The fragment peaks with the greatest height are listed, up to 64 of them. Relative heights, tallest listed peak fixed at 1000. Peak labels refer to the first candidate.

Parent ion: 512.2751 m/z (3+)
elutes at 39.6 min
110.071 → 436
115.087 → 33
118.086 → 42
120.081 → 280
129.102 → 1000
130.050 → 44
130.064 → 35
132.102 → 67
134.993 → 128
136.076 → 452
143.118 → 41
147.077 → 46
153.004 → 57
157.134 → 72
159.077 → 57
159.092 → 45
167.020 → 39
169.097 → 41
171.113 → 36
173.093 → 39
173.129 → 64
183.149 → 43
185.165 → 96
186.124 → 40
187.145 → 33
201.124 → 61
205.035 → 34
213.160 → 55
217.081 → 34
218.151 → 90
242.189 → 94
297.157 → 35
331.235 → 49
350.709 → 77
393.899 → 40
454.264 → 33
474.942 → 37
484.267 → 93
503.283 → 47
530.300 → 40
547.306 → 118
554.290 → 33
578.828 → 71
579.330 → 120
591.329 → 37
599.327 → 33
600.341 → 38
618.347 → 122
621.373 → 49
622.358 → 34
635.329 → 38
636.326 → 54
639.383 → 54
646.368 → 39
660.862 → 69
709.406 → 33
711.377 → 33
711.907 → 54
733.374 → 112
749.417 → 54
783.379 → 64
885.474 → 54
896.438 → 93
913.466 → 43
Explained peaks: 218.15: y(2)+ +KA, 331.24: y(3)+ +L, 547.31: y(5)+ +SE, 618.35: y(6)+ +A, 733.37: y(7)+ +D, 896.44: y(8)+ +Y, 711.38: y(13)++, 242.19: b(2)+ +LK, 639.38: b(6)+, 201.12: y(2)-NH3+, 600.34: y(6)-H2O+, 621.37: b(6)-H2O+, 622.36: b(6)-NH3+, 297.16: int PAQ, 136.08: imm. Y
Possible identities:
#1 LKTPAQYDASELKA | 0.99
Elemental formula: C68H111N17O23 | Calculated monoisotopic mass: 1533.8039 Da | Error: -0.3 ppm | Bond coverage: 8 of 13 | Precursor neutral mass: 1533.803 Da | Order taken from the database: T3-Q6, S10-E11, K13-A14

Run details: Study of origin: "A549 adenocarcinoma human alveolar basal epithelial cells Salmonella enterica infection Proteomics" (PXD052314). The study's record names Escherichia coli and Homo sapiens. Sample details: strain: A549; material: cells. Which protease was used? None; the peptides were measured undigested. Fragmentation: HCD; instrument: Orbitrap Exploris 480.